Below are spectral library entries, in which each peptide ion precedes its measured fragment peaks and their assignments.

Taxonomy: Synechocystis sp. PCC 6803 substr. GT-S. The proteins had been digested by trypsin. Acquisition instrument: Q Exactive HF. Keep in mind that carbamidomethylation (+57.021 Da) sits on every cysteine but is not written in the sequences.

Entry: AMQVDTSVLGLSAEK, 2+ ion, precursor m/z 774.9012
120.081	42	?
136.076	14	?
146.092	13	?
147.112	11	y1
183.149	16	?
185.165	22	?
203.085	12	b2
213.160	14	?
239.114	27	?
240.097	40	?
257.124	45	?
276.155	10	y2
331.143	22	b3
358.209	31	?
386.179	22	?
387.165	20	?
404.190	30	?
484.217	12	?
517.297	14	?
571.309	43	?
604.329	13	y6
644.843	17	?
664.852	14	y13-H2O^2
717.418	12	y7
745.408	16	?
755.386	11	?
763.895	75	?
772.345	13	?
772.838	15	?
903.516	12	y9
904.424	18	?
931.472	51	?
1005.482	22	?
1044.557	12	?
1119.585	32	y11
1141.609	100	?
1143.631	18	?
1218.658	21	y12
1288.678	37	?
1334.637	16	?
Confidence: near certain